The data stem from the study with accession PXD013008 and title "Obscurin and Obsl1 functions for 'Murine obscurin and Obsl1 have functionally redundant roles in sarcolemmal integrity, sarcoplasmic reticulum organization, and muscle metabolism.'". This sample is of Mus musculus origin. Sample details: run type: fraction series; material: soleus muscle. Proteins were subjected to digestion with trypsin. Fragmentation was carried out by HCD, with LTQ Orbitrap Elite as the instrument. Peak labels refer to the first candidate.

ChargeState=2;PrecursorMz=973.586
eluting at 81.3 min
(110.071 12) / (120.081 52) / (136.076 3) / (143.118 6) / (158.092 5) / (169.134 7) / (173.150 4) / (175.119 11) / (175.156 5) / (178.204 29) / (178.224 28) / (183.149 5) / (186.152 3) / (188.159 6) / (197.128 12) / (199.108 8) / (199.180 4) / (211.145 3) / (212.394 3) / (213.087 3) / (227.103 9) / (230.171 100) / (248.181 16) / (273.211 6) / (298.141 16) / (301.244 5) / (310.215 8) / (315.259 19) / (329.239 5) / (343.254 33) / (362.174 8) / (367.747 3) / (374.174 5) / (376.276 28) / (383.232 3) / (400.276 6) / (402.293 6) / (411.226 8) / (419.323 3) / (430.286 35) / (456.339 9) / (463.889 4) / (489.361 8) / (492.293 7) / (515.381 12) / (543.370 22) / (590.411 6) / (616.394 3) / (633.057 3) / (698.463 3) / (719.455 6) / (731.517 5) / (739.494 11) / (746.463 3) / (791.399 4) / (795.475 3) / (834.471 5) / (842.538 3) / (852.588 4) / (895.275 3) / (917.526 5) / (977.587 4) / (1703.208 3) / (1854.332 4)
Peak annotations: 230.171 = cleaved tag, 430.286 = b2, 343.254 = b1, 376.276 = y1, 543.370 = b3, 315.259 = a1, 515.381 = a3, 739.494 = b5, 310.215 = internal-LPV, 489.361 = y2, 590.411 = y3, 402.293 = a2, 719.455 = y4, 834.471 = y5, 852.588 = b6
Interpretation: (tmt)-ISLPVILM(ox)DETLK(tmt)
Match confidence: secure, 99%
Other candidates: none found
Modified residues: a TMT 6/10/11-plex tag on the N-terminus, oxidation on M8 and a TMT 6/10/11-plex tag on K13
Elemental formula: C83[13C]8H158N16[15N]2O25S
Theoretical neutral mass: 1945.1575 Da
Explained intensity: 45%
Backbone bonds with an ion: 10 of 12
Protein match: Sarcoplasmic/endoplasmic reticulum calcium ATPase 2 (Atp2a2, O55143)
Position in protein: 972-984
Organism: Mus musculus